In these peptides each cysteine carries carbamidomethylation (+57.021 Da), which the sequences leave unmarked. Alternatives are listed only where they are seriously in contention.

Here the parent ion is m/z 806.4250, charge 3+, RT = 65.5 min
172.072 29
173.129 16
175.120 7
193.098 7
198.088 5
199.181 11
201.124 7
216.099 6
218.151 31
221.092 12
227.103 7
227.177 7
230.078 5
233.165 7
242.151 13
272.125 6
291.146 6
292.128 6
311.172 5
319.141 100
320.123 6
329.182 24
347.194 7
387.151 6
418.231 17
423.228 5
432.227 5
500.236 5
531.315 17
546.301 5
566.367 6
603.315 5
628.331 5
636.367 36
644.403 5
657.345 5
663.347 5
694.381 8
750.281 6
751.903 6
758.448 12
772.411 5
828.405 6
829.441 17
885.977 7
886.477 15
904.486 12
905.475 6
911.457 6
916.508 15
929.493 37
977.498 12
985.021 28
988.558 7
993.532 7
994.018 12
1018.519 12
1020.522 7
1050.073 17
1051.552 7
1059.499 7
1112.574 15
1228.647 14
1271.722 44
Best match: NGFIQSLK[+27.9949]DDPSVSKEILAEAK
ID confidence: 0.90
Mods: formylation on K8 | Formula: C106H173N27O37 | Precursor mass error: +1.9 ppm | Explained intensity: 64% | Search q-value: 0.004 | Protein match: Immunoglobulin G-binding protein A (spa, P38507) | Organism: Staphylococcus aureus | Neutral mass: 2416.253 Da | Residues whose order the peaks leave open: N1-G2, K8-D10, P11-V13, S14-E16, A21-K22
Matched peaks: b3 (319.141); y12 (1271.722); y17²⁺ (929.493); y12²⁺ (636.367); y2 (218.151); b2 (172.072); y18-NH3²⁺ (985.021); y3-H2O (329.182); y15²⁺ (829.441); y5 (531.315); y19²⁺ (1050.073); y4 (418.231); int(IQ) (242.151); int(IL-CO) (199.181); y2-NH3 (201.124); y9 (988.558); y18²⁺ (993.532); y3 (347.194); int(IL) (227.177); y16²⁺ (885.977); a3 (291.146); int(K[+27.9949]DD) (387.151); int(K[+27.9949]D) (272.125); int(QS) (216.099); b4 (432.227); y6 (644.403); int(QS-H2O) (198.088); int(PSVSKE) (628.331); int(LK[+27.9949]DD) (500.236)

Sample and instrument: The sample was taken from Homo sapiens. The sample: strain: THP-1; material: nuclear lysate; treatment: anti-QKI5 immunoprecipitation. The digest was prepared with trypsin. Instrument: Q Exactive (fragmentation by HCD).